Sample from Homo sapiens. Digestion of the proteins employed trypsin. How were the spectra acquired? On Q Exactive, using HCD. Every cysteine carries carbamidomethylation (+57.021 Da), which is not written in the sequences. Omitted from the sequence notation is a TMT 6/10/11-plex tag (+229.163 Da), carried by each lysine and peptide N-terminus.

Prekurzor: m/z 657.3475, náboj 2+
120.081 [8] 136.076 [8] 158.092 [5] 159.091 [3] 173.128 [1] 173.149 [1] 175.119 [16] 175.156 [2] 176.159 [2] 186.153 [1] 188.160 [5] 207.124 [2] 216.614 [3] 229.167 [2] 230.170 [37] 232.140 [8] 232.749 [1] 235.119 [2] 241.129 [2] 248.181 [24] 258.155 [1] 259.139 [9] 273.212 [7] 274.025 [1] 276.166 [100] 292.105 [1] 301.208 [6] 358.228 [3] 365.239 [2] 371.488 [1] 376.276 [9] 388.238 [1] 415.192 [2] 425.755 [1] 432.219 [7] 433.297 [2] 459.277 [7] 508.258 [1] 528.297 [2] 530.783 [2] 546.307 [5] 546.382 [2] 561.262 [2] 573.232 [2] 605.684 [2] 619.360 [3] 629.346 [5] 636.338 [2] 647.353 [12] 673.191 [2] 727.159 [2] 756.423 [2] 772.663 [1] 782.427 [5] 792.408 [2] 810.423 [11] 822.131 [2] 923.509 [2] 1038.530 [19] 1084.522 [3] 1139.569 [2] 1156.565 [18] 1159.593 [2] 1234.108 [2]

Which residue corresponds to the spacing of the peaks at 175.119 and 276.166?
The spacing comes out at 101.047. That corresponds to threonine (T), residue mass 101.048.

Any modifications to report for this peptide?
No.

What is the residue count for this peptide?
The peptide is 10 residues long.

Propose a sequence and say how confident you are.
1) AGTSTYIDTR, 99%

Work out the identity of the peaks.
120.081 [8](?) 136.076 [8](imm. Y) 158.092 [5](y1-NH3) 159.091 [3](?) 173.128 [1](?) 173.149 [1](?) 175.119 [16](y1) 175.156 [2](?) 176.159 [2](?) 186.153 [1](?) 188.160 [5](?) 207.124 [2](?) 216.614 [3](?) 229.167 [2](?) 230.170 [37](intact tag) 232.140 [8](?) 232.749 [1](?) 235.119 [2](?) 241.129 [2](?) 248.181 [24](?) 258.155 [1](y2-H2O) 259.139 [9](y2-NH3) 273.212 [7](a1) 274.025 [1](?) 276.166 [100](y2) 292.105 [1](?) 301.208 [6](b1) 358.228 [3](b2) 365.239 [2](?) 371.488 [1](?) 376.276 [9](?) 388.238 [1](?) 415.192 [2](?) 425.755 [1](?) 432.219 [7](?) 433.297 [2](?) 459.277 [7](b3) 508.258 [1](?) 528.297 [2](b4-H2O) 530.783 [2](?) 546.307 [5](b4) 546.382 [2](?) 561.262 [2](?) 573.232 [2](?) 605.684 [2](?) 619.360 [3](a5) 629.346 [5](b5-H2O) 636.338 [2](?) 647.353 [12](b5) 673.191 [2](?) 727.159 [2](?) 756.423 [2](?) 772.663 [1](?) 782.427 [5](a6) 792.408 [2](b6-H2O) 810.423 [11](b6) 822.131 [2](?) 923.509 [2](b7) 1038.530 [19](b8) 1084.522 [3](?) 1139.569 [2](b9) 1156.565 [18](?) 1159.593 [2](?) 1234.108 [2](?)

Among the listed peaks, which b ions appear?
b1, b2, b3, b4, b5, b6, b7, b8 and b9.